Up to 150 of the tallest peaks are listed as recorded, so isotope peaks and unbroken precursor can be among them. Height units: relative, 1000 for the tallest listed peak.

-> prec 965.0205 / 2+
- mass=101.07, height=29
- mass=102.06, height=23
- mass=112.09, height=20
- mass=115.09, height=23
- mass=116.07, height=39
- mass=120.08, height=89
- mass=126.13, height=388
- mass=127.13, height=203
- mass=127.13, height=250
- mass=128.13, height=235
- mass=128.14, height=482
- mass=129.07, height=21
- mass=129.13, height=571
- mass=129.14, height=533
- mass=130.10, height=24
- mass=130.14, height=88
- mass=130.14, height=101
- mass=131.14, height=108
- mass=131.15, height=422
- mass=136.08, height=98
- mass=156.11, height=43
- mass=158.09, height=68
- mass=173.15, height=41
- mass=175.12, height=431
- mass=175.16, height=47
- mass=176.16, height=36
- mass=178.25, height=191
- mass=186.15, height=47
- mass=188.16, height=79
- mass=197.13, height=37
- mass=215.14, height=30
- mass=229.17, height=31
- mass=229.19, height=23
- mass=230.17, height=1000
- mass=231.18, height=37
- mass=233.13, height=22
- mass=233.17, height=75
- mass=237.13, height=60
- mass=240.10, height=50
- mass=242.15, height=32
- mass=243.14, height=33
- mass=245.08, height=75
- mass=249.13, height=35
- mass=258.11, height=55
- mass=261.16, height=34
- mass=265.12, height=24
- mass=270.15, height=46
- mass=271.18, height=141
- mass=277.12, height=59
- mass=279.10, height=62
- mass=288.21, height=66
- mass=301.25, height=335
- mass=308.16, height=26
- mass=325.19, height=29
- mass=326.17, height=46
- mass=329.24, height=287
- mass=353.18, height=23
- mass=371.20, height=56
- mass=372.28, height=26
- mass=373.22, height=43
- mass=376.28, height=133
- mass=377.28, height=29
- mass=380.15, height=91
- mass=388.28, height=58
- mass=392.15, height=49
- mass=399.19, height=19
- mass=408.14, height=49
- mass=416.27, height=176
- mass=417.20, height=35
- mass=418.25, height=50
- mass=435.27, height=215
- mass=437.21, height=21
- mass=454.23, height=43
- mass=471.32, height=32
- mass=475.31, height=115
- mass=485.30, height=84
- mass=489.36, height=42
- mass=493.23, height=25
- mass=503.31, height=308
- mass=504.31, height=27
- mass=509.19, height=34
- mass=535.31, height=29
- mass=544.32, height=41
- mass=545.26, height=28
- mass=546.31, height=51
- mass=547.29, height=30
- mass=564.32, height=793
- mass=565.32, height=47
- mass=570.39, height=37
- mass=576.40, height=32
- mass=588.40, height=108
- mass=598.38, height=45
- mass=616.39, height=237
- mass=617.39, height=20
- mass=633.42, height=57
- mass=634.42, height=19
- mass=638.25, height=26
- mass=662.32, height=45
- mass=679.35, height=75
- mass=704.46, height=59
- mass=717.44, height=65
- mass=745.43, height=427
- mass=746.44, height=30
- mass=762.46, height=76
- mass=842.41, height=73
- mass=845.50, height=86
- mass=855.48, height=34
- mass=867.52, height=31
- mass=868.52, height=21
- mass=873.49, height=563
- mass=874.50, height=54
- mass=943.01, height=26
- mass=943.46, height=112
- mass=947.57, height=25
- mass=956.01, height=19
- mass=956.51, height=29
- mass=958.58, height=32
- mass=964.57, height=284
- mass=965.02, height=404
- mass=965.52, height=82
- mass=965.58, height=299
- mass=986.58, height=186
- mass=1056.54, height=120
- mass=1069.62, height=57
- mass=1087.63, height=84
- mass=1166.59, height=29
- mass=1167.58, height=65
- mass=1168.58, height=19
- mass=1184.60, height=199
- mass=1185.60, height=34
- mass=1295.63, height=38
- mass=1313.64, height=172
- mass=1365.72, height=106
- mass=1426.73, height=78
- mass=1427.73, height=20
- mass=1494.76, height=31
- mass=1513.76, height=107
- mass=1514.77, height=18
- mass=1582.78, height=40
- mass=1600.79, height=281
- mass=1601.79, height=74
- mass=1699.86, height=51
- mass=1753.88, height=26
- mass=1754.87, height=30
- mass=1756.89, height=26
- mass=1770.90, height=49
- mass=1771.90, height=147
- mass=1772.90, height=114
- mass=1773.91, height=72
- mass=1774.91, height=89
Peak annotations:
y1 +R	175.12
y2 +I	288.21
y3 +F	435.27
y4 +E	564.32
y5 +D	679.35
y6 +Y	842.41
y7 +T	943.46
y8 +I	1056.54
y9 +Q	1184.60
y10 +E	1313.64
y11 +I	1426.73
y12 +S	1513.76
y13 +S	1600.79
b1 +[+229.1629]-V	329.24
b2 +S	416.27
b3 +S	503.31
b4 +I	616.39
b5 +E	745.43
b6 +Q	873.49
b7 +I	986.58
b8 +T	1087.63
b10 +YD	1365.72
b11 +E	1494.76
y1-NH3	158.09
y2-NH3	271.18
y3-NH3	418.25
y4-H2O	546.31
y4-NH3	547.29
y5-NH3	662.32
y9-H2O	1166.59
y9-NH3	1167.58
y10-H2O	1295.63
y13-H2O	1582.78
b3-H2O	485.30
b4-H2O	598.38
b6-H2O	855.48
b8-H2O	1069.62
a1	301.25
a2	388.28
a3	475.31
a4	588.40
a5	717.44
a6	845.50
a7	958.58
precursor-H2O++	956.01
precursor-NH3++	956.51
precursor++	965.02
IT-H2O internal	197.13
IT internal	215.14
FI-CO internal	233.17
TY-CO internal	237.13
EQ-H2O internal	240.10
QI internal	242.15
IE internal	243.14
DE internal	245.08
EF-CO internal	249.13
EQ internal	258.11
FI internal	261.16
TY internal	265.12
EF internal	277.12
YD internal	279.10
IEQ-H2O internal	353.18
IEQ internal	371.20
TYD internal	380.15
DEF internal	392.15
YDE internal	408.14
SSIE internal	417.20
ITYD internal	493.23
TYDE internal	509.19
immonium Q	101.07
immonium E	102.06
immonium R-NH3	112.09
immonium F	120.08
immonium Y	136.08
tag ion	230.17
reporter ion	126.13
reporter ion	127.13
reporter ion	127.13
reporter ion	128.13
reporter ion	128.14
reporter ion	129.13
reporter ion	129.14
reporter ion	130.14
reporter ion	130.14
reporter ion	131.14
reporter ion	131.15
tag ion 13C	231.18
b3 13C	504.31
y4 13C	565.32
b4 13C	617.39
b5 13C	746.44
b6 13C	874.50
precursor++ 13C	965.52
y9-NH3 13C	1168.58
y9 13C	1185.60
y11 13C	1427.73
y12 13C	1514.77
y13 13C	1601.79
Proposed sequence: [+229.1629]-VSSIEQITYDEFIR
ID confidence: 99%
PTMs: a TMT 6/10/11-plex tag on the N-terminus
Precursor error: +8.8 ppm
Backbone bonds with an ion: 13 of 13
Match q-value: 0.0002
From protein: Flagellar motor switch protein FliM (Dhaf_4143, B8FTQ9)
Position in protein: 82-95
Taxon: Desulfitobacterium hafniense
Order not fixed by the main ion series: none

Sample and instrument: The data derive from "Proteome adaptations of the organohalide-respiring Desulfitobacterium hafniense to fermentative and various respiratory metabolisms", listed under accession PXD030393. The sample material stems from Desulfitobacterium hafniense DCB-2. Recorded for this sample: strain: DCB-2; material: cells; extract: OFF-Gel peptide fraction; fraction: 01. Proteolysis was carried out with trypsin. The peptide ions were fragmented by HCD; the mass spectrometer was Orbitrap Fusion Lumos.